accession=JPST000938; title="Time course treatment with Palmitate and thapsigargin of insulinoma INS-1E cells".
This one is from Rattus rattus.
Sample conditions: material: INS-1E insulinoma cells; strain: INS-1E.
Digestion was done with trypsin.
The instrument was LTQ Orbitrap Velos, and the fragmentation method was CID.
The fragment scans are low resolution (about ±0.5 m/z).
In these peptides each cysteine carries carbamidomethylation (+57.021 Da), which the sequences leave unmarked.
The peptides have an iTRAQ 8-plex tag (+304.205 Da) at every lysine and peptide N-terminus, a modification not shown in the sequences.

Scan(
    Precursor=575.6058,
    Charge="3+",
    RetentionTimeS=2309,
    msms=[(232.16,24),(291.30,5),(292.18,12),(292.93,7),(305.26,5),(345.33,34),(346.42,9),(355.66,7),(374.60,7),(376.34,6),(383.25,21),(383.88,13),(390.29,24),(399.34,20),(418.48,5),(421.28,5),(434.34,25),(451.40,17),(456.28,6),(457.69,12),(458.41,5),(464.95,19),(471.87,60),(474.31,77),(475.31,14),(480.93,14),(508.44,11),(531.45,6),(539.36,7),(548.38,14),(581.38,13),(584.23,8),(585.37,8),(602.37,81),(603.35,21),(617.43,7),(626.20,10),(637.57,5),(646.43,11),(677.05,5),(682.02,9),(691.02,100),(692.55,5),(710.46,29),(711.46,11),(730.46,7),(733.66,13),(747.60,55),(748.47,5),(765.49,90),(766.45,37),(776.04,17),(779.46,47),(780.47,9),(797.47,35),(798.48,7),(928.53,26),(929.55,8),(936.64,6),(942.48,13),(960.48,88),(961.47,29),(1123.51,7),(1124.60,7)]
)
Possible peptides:
1. EM(+15.99)ESYYQEIGR: 0.99
PTMs: oxidation on M2; Molecular formula: C67[13C]7H113N18[15N]O26S; Monoisotopic mass: 1723.8030 Da; Matched intensity: 82%; Backbone bonds with an ion: 10 of 10; Order not fixed by the main ion series: none
Matched peaks: y2 232.16 | y3 345.33 | y6^2+ 383.25 | b4^2+ 399.34 | b1 434.34 | y7^2+ 464.95 | b5-H2O^2+ 471.87 | y4 474.31 | y4 13C 475.31 | b5^2+ 480.93 | y8^2+ 508.44 | b2 581.38 | y5-NH3 585.37 | y5 602.37 | y5 13C 603.35 | b7-H2O^2+ 617.43 | b7^2+ 626.20 | y10^2+ 646.43 | b8-H2O^2+ 682.02 | b8^2+ 691.02 | b3 710.46 | b3 13C 711.46 | b9^2+ 747.60 | y6 765.49 | y6 13C 766.45 | b10^2+ 776.04 | b4-H2O 779.46 | b4-H2O 13C 780.47 | b4 797.47 | b4 13C 798.48 | y7 928.53 | y7 13C 929.55 | b5-H2O 942.48 | b5 960.48 | b5 13C 961.47 | b6 1123.51